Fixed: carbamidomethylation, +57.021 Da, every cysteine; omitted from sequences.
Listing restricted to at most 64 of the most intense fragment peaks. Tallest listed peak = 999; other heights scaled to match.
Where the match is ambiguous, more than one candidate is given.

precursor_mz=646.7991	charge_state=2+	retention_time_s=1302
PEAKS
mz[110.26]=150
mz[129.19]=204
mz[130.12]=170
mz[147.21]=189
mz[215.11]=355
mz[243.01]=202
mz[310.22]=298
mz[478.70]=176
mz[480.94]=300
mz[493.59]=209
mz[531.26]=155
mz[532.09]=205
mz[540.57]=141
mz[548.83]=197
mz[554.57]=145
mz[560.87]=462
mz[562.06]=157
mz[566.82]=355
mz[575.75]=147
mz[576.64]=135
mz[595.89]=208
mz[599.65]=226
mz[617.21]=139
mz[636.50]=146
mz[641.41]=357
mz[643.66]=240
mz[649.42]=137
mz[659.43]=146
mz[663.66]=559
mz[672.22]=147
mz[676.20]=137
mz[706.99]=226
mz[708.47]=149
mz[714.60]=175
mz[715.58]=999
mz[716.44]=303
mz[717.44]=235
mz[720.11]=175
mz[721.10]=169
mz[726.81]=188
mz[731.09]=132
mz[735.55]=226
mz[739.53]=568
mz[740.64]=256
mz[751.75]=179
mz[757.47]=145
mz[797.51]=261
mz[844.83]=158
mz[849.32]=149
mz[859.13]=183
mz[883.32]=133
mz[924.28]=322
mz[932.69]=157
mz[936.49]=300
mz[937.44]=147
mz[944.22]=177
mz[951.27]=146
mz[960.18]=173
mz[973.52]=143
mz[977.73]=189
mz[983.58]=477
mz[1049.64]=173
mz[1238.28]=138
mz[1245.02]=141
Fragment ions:
* 110.26 = imm. H
* 129.19 = y1-H2O
* 147.21 = y1
* 310.22 = b3
* 531.26 = y5-H2O
* 560.87 = y9^2+
* 797.51 = y7
* 983.58 = y8
Call: TAHWFTDDTAK
Assignment confidence: 0.99
Monoisotopic mass: 1291.5833 Da | Share of listed intensity explained: 15% | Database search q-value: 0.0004

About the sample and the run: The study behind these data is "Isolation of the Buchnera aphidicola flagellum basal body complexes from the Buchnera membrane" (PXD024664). The sample originates from Buchnera aphidicola str. APS (Acyrthosiphon pisum). Experimental condition: strain: APS (symbiont of Acyrthosiphon pisum); material: Buchnera cells isolated from pea aphids; host: Acyrthosiphon pisum line LSR1, 4th instar. Protease for the digest: trypsin. Run on Orbitrap Fusion. Expect fragment mass errors of up to 0.5 m/z.